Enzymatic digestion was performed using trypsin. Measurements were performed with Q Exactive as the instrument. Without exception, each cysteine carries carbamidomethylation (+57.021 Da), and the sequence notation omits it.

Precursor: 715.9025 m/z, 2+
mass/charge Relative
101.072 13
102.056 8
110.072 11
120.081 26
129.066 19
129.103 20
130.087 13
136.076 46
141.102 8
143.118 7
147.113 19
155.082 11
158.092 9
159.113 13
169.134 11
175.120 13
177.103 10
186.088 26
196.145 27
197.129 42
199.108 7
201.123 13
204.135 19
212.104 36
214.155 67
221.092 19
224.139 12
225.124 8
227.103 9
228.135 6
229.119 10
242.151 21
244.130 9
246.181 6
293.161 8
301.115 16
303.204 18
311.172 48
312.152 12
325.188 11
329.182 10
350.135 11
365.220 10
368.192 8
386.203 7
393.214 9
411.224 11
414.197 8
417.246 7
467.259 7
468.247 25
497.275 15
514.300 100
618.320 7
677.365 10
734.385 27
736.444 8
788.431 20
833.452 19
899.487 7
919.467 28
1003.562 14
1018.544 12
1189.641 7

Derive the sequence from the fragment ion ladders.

The precursor at m/z 715.9025, charge 2+, has a neutral mass of 1429.790 Da.

Here is the y series, read from the C-terminus and starting from water plus a proton (19.018):
y1 147.113: +128.095 = K
y2 204.135: +57.022 = G
y3 303.204: +99.069 = V
y4 417.246: +114.042 = N
y5 514.300: +97.054 = P
y6 677.365: +163.065 = Y
y7 734.385: +57.020 = G
y8 833.452: +99.067 = V
y10 1003.562: +170.110 = a gap, perhaps A + V, or G + L/I
From the last y ion up to MH+: 427.24 = residues not identified by this step

The b series goes from the N-terminus, and its starting value is a proton (1.007):
b2 242.151: +241.144 = a gap, perhaps L/I + Q
b3 329.182: +87.031 = S

From b 329.182, y 1003.562 and the neutral mass: 99.06 = V

Putting the steps together: (241.144 Da)SV(170.110 Da)VGYPNVGK. This is not a full sequence.

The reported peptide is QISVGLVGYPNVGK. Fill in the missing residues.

The gap of 241.144 is QI, calculated 241.143.
The gap of 170.110 is GL, calculated 170.106.
The peptide's calculated mass is 1429.793 Da.

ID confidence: 0.99
Assignments: {"y5": 514.300, "a2": 214.155, "b3-H2O": 311.172, "Y immonium": 136.076, "internal-PN": 212.104, "y7": 734.385, "b5-NH3": 468.247, "b2": 242.151, "y1-H2O": 129.103, "y1": 147.113, "internal-GY": 221.092, "y2": 204.135, "y8": 833.452, "y3": 303.204, "y5-NH3": 497.275, "y10": 1003.562, "internal-IS": 201.123, "a1": 101.072, "y1-NH3": 130.087, "b3-NH3": 312.152, "b2-H2O": 224.139, "b4-NH3": 411.224, "b3": 329.182, "y6": 677.365, "internal-SVG": 244.130, "internal-PNVG": 368.192, "b8-H2O": 736.444, "b2-NH3": 225.124, "b5-H2O": 467.259, "y4": 417.246}